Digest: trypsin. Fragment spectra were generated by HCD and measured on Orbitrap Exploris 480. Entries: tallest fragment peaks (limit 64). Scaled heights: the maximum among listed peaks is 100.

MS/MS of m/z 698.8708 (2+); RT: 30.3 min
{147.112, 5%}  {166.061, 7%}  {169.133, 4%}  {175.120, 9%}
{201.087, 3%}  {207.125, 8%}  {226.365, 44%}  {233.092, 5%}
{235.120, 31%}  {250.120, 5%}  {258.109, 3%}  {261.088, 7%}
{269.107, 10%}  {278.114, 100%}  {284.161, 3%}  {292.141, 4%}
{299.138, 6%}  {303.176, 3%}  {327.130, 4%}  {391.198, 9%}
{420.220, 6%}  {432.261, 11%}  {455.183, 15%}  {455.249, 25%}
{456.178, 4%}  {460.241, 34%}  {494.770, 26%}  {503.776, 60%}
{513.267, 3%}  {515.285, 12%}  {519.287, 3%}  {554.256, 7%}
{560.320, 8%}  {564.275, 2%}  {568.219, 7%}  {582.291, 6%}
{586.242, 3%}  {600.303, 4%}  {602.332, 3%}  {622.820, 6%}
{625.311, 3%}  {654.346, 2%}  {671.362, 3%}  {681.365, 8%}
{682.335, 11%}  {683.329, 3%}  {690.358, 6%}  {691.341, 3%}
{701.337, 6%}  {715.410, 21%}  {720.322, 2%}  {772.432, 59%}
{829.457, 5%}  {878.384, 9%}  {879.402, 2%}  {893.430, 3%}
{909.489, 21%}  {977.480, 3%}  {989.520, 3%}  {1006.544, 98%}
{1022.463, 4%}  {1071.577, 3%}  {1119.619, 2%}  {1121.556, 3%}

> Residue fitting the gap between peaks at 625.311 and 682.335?
Spacing 57.024 -> glycine (G), residue mass 57.021.

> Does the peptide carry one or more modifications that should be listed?
No reportable modification.

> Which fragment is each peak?
mz,ion
175.12,y1+
207.13,int. PH-CO
235.12,int. PH
250.12,a2+
261.09,b2-NH3+
278.11,b2+
292.14,int. PHG
391.20,b3+
420.22,y4+
455.25,y9++
494.77,y10-H2O++
503.78,y10++
519.29,y5+
560.32,y11++
625.31,b5+
682.34,b6+
690.36,precursor-NH3++
715.41,y7+
772.43,y8+
909.49,y9+
989.52,y10-NH3+
1006.54,y10+
1119.62,y11+

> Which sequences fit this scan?
YNIPHGPVVGSTR, near certain

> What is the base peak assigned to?
mz=278.114; ion=b2+; description=the first 2 residues (YN), charge 1+

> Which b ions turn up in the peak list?
b2, b3, b5 and b6.